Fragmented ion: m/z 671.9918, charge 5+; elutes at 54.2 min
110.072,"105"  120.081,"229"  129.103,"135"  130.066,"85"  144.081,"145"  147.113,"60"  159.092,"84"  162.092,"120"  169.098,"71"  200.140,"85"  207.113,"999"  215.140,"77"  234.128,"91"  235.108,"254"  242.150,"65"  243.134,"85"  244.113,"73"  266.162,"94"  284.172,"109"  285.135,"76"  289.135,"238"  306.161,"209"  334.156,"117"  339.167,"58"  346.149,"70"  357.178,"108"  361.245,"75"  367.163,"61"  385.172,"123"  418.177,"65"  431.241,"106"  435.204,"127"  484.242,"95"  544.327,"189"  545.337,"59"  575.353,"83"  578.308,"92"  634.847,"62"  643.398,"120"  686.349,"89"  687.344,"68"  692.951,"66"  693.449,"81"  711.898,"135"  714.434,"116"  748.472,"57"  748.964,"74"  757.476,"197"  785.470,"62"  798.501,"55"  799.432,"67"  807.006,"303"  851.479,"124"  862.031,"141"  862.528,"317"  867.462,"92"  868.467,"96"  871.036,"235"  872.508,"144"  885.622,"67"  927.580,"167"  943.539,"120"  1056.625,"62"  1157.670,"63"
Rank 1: SFLENLKVNTENLLQVENTGKVKGLILTLK
Chance of being right: 90%
Not ruled out: n/a
Mods: none
Chemical formula: C151H259N39O46
Monoisotopic mass: 3354.9126 Da
Precursor error: +3.0 ppm
Share of listed intensity explained: 50%
Backbone bonds with an ion: 9 of 29
From protein: Phenazine biosynthesis-like domain-containing protein (PBLD, P30039)
Observed mass: 3354.923 Da
Interpreted peaks:
mz,ion
120.081,Imm-F
129.103,y1-H2O
147.113,y1
207.113,a2
215.140,LT internal
235.108,b2
242.150,LQ internal
243.134,LE internal
339.167,LEN-H2O internal
357.178,LEN internal
361.245,y3
686.349,b6-H2O
687.344,b6-NH3
692.951,y13^2
693.449,y13^2 M+1
748.472,y14-H2O^2
748.964,y14-NH3^2
757.476,y14^2
799.432,b14-H2O^2
807.006,y15^2
862.031,y16-H2O^2
862.528,y16-NH3^2
871.036,y16^2
885.622,y8
927.580,y17^2

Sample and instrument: The material is from Homo sapiens. For digestion, trypsin was used. Note that fragmentation was by HCD.